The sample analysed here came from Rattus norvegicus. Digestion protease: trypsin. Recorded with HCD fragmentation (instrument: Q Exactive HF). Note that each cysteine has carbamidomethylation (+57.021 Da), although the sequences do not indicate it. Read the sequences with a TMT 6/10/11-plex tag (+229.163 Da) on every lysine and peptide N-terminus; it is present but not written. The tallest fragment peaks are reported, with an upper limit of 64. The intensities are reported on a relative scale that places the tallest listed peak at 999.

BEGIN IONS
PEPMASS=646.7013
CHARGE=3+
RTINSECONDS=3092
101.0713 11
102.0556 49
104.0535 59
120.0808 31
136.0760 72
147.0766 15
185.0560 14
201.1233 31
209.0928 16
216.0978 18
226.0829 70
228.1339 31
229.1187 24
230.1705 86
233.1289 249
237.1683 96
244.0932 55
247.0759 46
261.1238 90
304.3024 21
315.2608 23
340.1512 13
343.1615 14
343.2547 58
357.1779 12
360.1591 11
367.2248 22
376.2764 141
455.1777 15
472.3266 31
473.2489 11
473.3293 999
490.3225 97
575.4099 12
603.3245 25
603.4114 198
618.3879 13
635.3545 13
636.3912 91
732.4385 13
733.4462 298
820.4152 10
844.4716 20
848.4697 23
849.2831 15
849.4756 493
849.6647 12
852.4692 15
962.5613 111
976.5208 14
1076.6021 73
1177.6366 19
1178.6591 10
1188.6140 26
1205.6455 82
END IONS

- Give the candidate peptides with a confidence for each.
  IFLMDLNEPYPK
How sure: secure

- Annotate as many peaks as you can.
  y1 at 376.28, y2 at 473.33, y2^2 at 237.17, y3 at 636.39, y4 at 733.45, y4^2 at 367.22, b1 at 343.25, b2 at 490.32, b3 at 603.41, b5 at 849.48, b6 at 962.56, b7 at 1076.60, b8 at 1205.65, y5-18 at 844.47, b8-17 at 1188.61, a1 at 315.26, a3 at 575.41, int(DL-28) at 201.12, int(NE-28) at 216.10, int(NE-18) at 226.08, int(LN) at 228.13, int(DL) at 229.12, int(PY-28) at 233.13, int(NE) at 244.09, int(MD) at 247.08, int(PY) at 261.12, int(DLN) at 343.16, int(LNE) at 357.18, int(LMD) at 360.16, imm. E at 102.06, imm. M at 104.05, imm. F at 120.08, imm. Y at 136.08, whole tag at 230.17